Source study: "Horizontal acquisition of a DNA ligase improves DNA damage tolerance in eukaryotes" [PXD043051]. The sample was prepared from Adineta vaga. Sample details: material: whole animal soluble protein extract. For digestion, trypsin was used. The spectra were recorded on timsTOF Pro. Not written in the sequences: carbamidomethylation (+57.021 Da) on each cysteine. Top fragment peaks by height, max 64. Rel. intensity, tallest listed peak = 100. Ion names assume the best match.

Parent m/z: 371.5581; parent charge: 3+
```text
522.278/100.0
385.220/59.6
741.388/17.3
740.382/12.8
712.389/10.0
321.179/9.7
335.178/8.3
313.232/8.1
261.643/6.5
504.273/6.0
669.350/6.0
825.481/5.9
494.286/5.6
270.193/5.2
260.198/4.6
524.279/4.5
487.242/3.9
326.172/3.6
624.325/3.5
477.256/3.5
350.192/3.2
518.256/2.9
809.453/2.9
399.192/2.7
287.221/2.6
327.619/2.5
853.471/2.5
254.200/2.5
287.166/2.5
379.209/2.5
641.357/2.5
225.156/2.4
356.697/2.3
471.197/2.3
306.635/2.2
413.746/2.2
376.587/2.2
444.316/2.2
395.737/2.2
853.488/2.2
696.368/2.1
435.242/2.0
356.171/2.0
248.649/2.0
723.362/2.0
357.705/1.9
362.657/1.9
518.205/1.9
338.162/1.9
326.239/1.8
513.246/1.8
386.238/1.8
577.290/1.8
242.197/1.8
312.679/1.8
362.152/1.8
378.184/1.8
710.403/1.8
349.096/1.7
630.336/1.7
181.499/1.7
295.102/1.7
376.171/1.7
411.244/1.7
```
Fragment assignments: a2 242.197 | y2 260.198 | b4^2+ 261.643 | b2 270.193 | b5-18^2+ 326.172 | b5^2+ 335.178 | int. HFA 356.171 | b3 385.220 | y4 444.316 | int. DHFA 471.197 | a4 494.286 | b4-18 504.273 | int. LDHF 513.246 | b4 522.278 | a5 641.357 | b5 669.350 | a6 712.389 | b6-17 723.362 | b6 740.382 | a7 825.481 | b7 853.471
Candidate: RLDHFAIIK
ID confidence: very high
Elemental formula: C52H85N15O12
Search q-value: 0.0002
Observed mass: 1111.652 Da
Termini: one end was not made by the enzyme